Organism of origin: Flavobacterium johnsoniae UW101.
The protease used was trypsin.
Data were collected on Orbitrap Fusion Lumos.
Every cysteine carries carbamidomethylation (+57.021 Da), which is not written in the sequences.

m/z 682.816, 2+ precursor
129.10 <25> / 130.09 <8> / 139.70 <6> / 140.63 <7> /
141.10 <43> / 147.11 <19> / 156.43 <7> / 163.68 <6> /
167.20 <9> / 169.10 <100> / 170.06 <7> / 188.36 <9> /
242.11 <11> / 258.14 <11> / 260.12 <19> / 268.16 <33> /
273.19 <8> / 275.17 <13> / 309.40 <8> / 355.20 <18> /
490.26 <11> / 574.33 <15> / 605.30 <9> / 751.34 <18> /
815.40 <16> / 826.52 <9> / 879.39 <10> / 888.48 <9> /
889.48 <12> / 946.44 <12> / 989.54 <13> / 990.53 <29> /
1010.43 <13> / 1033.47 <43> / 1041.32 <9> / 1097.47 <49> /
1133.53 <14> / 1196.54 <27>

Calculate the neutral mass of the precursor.
1363.617 Da; that is (m/z − 1.00728) times 2.

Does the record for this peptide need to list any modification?
Yes, record oxidation on M7.

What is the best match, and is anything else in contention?
  PAVSMQM[+15.9949]NSQGAK [0.99]

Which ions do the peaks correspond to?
{"y1 +K": 147.11, "y3 +GA": 275.17, "y5 +SQ": 490.26, "y7 +M[+15.9949]N": 751.34, "y8 +Q": 879.39, "y9 +M": 1010.43, "y10 +S": 1097.47, "y11 +V": 1196.54, "b2 +PA": 169.10, "b3 +V": 268.16, "b4 +S": 355.20, "y1-H2O": 129.10, "y1-NH3": 130.09, "y3-NH3": 258.14, "y8-CH4SO": 815.40, "y9-CH4SO": 946.44, "y10-CH4SO": 1033.47, "a2": 141.10}

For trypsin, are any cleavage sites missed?
No missed cleavages.

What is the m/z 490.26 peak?
The peak at m/z 490.26 comes from y5, that is, the last 5 residues (SQGAK), charge 1+.

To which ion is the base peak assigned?
m/z 169.10 represents b2, namely the first 2 residues (PA), charge 1+.